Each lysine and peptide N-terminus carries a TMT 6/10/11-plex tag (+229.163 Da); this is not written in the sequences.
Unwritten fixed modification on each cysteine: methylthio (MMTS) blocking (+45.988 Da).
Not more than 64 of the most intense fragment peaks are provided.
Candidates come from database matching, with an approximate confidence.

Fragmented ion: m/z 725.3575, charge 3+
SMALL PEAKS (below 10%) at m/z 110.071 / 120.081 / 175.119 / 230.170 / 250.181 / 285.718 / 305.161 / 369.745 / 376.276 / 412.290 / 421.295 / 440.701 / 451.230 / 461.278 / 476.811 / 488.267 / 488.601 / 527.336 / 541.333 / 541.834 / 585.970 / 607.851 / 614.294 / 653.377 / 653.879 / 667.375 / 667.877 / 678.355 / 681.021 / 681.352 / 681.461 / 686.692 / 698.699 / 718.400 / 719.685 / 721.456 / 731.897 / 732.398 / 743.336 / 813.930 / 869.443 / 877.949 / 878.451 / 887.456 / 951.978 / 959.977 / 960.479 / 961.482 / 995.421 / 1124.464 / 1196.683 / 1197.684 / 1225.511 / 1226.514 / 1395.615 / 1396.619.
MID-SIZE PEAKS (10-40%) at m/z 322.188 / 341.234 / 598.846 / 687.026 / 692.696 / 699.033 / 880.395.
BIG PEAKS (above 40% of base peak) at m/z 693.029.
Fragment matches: 110.071 -> Imm-H, 120.081 -> Imm-F, 175.119 -> y1, 230.170 -> cleaved tag, 250.181 -> b2^2+, 305.161 -> y2-17, 322.188 -> y2, 341.234 -> b4-98^2+, 369.745 -> b5-98^2+, 440.701 -> y6^2+, 451.230 -> y3, 476.811 -> b7-98^2+, 541.333 -> b8-98^2+, 541.834 -> b8-98^2+ iso1, 598.846 -> b9-98^2+, 614.294 -> y4, 667.375 -> b10-98^2+, 667.877 -> b10-98^2+ iso1, 681.461 -> b4-98, 692.696 -> precursor-98^3+, 719.685 -> precursor-17^3+, 731.897 -> b11-98^2+, 732.398 -> b11-98^2+ iso1, 743.336 -> y5, 877.949 -> b13-98^2+, 880.395 -> y6, 995.421 -> y7, 1124.464 -> y8, 1196.683 -> b9-98, 1197.684 -> b9-98 iso1, 1225.511 -> y9, 1226.514 -> y9 iso1, 1395.615 -> y11, 1396.619 -> y11 iso1
Peptide: LRVT(+79.97)GLTEDHEYEFR - 99%
PTMs: phosphorylation on T4
Formula: C90[13C]4H146N24[15N]O32P
Calculated mass: 2173.0408 Da

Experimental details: The sample is from Mus musculus. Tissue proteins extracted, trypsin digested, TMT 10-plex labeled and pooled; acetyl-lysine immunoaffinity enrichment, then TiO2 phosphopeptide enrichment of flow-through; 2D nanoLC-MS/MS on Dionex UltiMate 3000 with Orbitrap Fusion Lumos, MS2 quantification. Sample details: strain: C57BL/6J; material: quadriceps muscle; extract: TiO2 phosphopeptide enrichment (acetyl-lysine flow-through); sex: male; mixed groups: young, aged, aged + Corylin, pooled reference. The digestion used trypsin. The data come from Orbitrap Fusion Lumos.